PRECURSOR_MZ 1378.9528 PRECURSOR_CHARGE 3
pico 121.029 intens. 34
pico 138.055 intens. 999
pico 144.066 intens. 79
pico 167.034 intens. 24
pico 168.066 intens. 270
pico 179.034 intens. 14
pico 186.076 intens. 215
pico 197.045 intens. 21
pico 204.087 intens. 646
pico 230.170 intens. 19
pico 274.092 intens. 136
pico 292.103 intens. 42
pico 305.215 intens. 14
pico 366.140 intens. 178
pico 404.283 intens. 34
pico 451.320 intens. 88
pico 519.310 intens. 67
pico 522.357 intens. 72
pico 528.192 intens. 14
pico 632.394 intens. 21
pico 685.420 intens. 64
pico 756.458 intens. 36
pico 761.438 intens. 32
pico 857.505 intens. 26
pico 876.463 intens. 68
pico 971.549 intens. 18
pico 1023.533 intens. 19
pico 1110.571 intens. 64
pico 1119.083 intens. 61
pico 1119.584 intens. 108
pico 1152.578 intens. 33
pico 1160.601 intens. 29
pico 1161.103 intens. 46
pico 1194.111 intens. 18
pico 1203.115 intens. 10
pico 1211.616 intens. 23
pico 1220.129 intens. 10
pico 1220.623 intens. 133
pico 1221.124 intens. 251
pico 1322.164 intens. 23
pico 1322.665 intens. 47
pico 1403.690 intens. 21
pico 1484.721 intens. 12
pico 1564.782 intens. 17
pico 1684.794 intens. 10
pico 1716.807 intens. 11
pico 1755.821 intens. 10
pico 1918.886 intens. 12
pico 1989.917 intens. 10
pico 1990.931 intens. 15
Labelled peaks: 451.320 [y1 +K[TMTpro]] | 522.357 [y2 +A] | 685.420 [y3 +Y] | 756.458 [y4 +A] | 857.505 [y5 +T] | 971.549 [y6 +N] | 404.283 [b1 +[TMTpro]-V] | 519.310 [b2 +D] | 632.394 [b3 +L] | 761.438 [b4 +E] | 876.463 [b5 +D] | 1023.533 [b6 +F] | 1152.578 [b7 +E] | 138.055 [oxonium HexNAc fragment] | 144.066 [oxonium HexNAc fragment] | 168.066 [oxonium HexNAc-2H2O] | 186.076 [oxonium HexNAc-H2O] | 204.087 [oxonium HexNAc] | 274.092 [oxonium NeuAc-H2O] | 292.103 [oxonium NeuAc] | 366.140 [oxonium HexHexNAc] | 528.192 [oxonium Hex2HexNAc] | 1119.083 [Y0++] | 1220.623 [Y1++] | 1322.164 [Y2++] | 305.215 [whole tag] | 1119.584 [Y0++ iso1] | 1221.124 [Y1++ iso1] | 1322.665 [Y2++ iso1]
Best match: [TMTpro]-VDLEDFENNTAYAK[TMTpro], glycosylated (about 1898 Da of glycan, composition uncertain) (highly likely, 90%)

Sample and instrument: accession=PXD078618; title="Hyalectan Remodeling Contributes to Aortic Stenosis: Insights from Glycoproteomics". Species of origin: Homo sapiens. Conditions of this sample: material: aortic valve leaflet; extract: guanidine HCl extract, glycopeptide enriched (HILIC-Z); multiplexed groups: control valve, noncalcified and calcified regions of diseased valve, pooled reference. Digested with trypsin. Spectra were recorded on Orbitrap Ascend using HCD fragmentation.